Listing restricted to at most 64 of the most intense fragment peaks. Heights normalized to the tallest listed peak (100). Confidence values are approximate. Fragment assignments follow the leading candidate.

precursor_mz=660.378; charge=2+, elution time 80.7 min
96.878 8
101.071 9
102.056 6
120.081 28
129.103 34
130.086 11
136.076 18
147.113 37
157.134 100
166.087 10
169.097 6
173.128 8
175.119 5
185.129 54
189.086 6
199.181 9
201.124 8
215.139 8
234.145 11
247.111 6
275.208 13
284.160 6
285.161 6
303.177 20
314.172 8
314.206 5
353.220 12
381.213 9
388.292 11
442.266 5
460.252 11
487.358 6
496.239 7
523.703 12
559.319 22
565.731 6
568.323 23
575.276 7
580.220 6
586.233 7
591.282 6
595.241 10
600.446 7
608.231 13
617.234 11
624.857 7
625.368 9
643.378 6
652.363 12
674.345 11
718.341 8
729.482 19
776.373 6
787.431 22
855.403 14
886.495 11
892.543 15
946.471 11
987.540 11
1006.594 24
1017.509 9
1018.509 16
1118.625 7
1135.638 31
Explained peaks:
imm(E)	102.056
y1-H2O	129.103
y1-NH3	130.086
imm(Y)	136.076
y1	147.113
a2	157.134
b2	185.129
y2	275.208
b3	314.172
y3	388.292
y4	487.358
y9-H2O++	559.319
y9++	568.323
b5	591.282
y5	600.446
y6	729.482
y7	892.543
y8	1006.594
y9	1135.638
Possible identities:
* AIENYELVLKK	good, 90%
Chemical formula: C61H102N14O18 | Calculated monoisotopic mass: 1318.7497 Da | Matched intensity: 50% | Bonds covered: 9 of 10 | Source protein: RNA polymerase-associated protein CTR9 (CTR9, P89105) | Location: 750-760 | Taxon: Saccharomyces cerevisiae | Precursor neutral mass: 1318.741 Da | Order not shown by the fragments: A1-I2

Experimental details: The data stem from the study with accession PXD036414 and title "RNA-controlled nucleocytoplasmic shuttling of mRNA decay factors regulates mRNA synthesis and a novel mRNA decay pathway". The sample is from Saccharomyces cerevisiae. Conditions of this sample: treatment: anti-FLAG pull-down (bait Xrn1-FLAG); extract: SDS-PAGE in-gel tryptic digest. Proteins were cut into peptides with trypsin. Tandem mass spectra were obtained on Q Exactive by means of HCD fragmentation.